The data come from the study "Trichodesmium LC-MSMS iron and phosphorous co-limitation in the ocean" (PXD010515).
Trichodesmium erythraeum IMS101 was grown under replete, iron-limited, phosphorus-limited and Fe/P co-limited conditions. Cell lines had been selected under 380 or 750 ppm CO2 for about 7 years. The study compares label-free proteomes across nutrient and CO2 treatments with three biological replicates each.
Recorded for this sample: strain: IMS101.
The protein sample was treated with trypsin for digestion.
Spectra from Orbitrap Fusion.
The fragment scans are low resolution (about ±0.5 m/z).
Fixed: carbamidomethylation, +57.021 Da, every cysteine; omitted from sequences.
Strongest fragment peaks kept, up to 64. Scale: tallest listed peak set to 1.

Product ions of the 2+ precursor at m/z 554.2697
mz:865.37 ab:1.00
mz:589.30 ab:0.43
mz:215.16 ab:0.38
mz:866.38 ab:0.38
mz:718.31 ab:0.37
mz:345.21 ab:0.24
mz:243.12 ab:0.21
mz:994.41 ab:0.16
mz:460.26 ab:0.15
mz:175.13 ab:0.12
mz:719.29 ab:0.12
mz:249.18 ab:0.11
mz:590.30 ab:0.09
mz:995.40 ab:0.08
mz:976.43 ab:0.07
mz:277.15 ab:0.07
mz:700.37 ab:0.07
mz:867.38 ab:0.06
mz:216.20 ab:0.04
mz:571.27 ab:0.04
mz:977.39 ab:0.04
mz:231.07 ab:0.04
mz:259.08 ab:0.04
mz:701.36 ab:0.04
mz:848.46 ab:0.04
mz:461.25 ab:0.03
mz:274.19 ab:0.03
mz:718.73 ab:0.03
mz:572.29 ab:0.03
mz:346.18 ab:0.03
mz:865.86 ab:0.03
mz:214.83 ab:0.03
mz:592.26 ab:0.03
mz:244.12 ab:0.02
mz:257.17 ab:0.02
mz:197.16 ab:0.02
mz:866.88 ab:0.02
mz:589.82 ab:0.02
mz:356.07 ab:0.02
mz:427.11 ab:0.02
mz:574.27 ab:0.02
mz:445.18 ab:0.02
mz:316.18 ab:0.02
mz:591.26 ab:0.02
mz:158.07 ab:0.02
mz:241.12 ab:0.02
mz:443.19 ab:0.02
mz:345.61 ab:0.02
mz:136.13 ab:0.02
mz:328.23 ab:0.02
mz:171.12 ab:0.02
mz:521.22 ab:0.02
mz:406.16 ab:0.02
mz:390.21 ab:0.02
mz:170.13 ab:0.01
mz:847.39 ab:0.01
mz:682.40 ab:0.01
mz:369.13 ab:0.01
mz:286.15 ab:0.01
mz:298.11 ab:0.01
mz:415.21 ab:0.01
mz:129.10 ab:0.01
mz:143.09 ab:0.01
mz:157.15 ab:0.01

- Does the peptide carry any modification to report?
  No.

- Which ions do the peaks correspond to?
  175.13 = y(1), 274.19 = y(2), 345.21 = y(3), 460.26 = y(4), 589.30 = y(5), 718.31 = y(6), 865.37 = y(7), 994.41 = y(8), 243.12 = b(2), 257.17 = y(2)-17, 571.27 = y(5)-18, 700.37 = y(6)-18, 848.46 = y(7)-17, 976.43 = y(8)-18, 215.16 = a(2), 461.25 = y(4)+i, 995.40 = y(8)+i

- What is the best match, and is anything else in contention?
  LEFEEDAVR, probability 99%

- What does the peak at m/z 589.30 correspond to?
  mz=589.30; ion=y(5); description=the last 5 residues (EDAVR), charge 1+

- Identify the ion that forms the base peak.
  The peak at m/z 865.37 comes from y(7), that is, the last 7 residues (FEEDAVR), charge 1+.

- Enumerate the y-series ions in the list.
  y1, y2, y3, y4, y5, y6, y7 and y8.

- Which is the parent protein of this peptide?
  ATP-dependent Clp protease ATP-binding subunit ClpX (clpX, Q118P6), residues 373 to 381.